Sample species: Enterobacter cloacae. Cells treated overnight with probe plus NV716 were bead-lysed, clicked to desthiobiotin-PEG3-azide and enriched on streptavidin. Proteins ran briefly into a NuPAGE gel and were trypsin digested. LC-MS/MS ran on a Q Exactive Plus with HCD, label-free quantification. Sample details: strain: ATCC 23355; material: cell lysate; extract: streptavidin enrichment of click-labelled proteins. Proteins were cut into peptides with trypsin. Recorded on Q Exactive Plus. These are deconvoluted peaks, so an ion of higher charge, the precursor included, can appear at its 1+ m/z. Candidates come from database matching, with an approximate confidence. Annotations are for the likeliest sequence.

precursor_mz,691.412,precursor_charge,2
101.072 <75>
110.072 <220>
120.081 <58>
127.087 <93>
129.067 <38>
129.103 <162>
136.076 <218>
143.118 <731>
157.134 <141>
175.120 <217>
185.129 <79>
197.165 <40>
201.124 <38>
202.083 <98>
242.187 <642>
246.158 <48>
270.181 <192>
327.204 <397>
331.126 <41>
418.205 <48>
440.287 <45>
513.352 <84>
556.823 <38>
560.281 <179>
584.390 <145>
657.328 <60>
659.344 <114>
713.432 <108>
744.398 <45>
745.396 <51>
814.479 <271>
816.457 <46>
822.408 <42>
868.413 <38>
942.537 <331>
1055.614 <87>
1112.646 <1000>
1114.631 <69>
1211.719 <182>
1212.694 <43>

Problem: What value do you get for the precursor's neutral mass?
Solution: Applying (m/z − 1.00728) × 2 yields 1380.809 Da.

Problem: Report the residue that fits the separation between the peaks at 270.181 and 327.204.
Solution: Measured gap 57.023 versus residue mass 57.021: a match to glycine (G).

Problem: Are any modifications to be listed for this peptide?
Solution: Modified: yes (carbamidomethylation on the N-terminus).

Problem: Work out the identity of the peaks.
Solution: 175.120 (y1 +R); 513.352 (y4 +PLK); 584.390 (y5 +A); 713.432 (y6 +E); 814.479 (y7 +T); 942.537 (y8 +Q); 1055.614 (y9 +L); 1112.646 (y10 +G); 556.823 (y10^2); 1211.719 (y11 +V); 270.181 (b2 +(+57.02)-IV); 327.204 (b3 +G); 440.287 (b4 +L); 143.118 (a1); 242.187 (a2); 101.072 (immonium Q)

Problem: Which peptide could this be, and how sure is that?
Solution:
1) (+57.02)-IVGLQTEAPLKR [0.85]

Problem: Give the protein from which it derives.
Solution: Formate acetyltransferase (WP5S18C02_16880, A0A6S5JQE4), residues 97 to 108; number of other genes with the same peptide: 2.